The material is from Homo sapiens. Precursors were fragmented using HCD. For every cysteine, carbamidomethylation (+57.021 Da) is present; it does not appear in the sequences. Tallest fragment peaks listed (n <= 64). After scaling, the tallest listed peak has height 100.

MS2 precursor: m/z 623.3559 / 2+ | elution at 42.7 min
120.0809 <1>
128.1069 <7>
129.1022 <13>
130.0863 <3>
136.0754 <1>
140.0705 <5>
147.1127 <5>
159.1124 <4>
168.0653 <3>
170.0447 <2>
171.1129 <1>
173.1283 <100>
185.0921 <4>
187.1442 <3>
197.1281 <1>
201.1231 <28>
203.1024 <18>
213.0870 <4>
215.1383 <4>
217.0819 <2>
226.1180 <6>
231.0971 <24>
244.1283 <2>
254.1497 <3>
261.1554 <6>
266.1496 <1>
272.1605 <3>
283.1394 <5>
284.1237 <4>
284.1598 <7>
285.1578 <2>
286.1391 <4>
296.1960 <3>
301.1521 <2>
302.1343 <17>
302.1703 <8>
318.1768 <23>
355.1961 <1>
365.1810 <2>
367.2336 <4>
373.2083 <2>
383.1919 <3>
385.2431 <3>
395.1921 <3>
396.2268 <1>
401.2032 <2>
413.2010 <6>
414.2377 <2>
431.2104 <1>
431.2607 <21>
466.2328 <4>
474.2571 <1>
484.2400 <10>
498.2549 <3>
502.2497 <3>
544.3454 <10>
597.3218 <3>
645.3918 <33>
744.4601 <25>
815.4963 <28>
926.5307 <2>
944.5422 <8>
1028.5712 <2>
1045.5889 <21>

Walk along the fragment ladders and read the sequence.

The precursor's neutral mass is 1244.697 Da, given m/z 623.3559 and charge 2+.

y ladder, read from the C-terminal end, beginning with water plus a proton (19.018):
y1 147.1127: +128.0949 = K
y2 261.1554: +114.0427 = N
y3 318.1768: +57.0214 = G
y4 431.2607: +113.0839 = L/I
y5 544.3454: +113.0847 = L/I
y6 645.3918: +101.0464 = T
y7 744.4601: +99.0683 = V
y8 815.4963: +71.0362 = A
y9 944.5422: +129.0459 = E
y10 1045.5889: +101.0467 = T
Delta (MH+ - last y): 200.12 = a gap that fits L/I + S, or T + V (order open)

Reading from the N-terminal end, the b series starts at a proton (1.007):
b2 201.1231: +200.1158 = a gap that fits L/I + S, or T + V (order open)
b3 302.1703: +101.0472 = T
b4 431.2104: +129.0401 = E
b5 502.2497: +71.0393 = A

Together the steps give (200.1158 Da)TEAVTLLGNK, with each open stretch written as its mass. Mass does not tell L from I, so L stands for either.

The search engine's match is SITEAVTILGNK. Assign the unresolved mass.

200.1158 = SI (calculated 200.116)
The peptide's calculated mass is 1244.698 Da.

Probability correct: 99%
Ions assigned:
147.1127	y1
261.1554	y2
318.1768	y3
431.2607	y4
544.3454	y5
645.3918	y6
744.4601	y7
815.4963	y8
944.5422	y9
1045.5889	y10
201.1231	b2
302.1703	b3
431.2104	b4
502.2497	b5
129.1022	y1-H2O
130.0863	y1-NH3
244.1283	y2-NH3
301.1521	y3-NH3
414.2377	y4-NH3
926.5307	y9-H2O
284.1598	b3-H2O
413.2010	b4-H2O
484.2400	b5-H2O
173.1283	a2
474.2571	a5
171.1129	internal AV
187.1442	internal IT-CO
197.1281	internal IT-H2O
203.1024	internal TE-CO
213.0870	internal TE-H2O
215.1383	internal IT
231.0971	internal TE
254.1497	internal AVT-H2O
272.1605	internal AVT
284.1237	internal TEA-H2O
285.1578	internal LGN
302.1343	internal TEA
385.2431	internal AVTI
401.2032	internal TEAV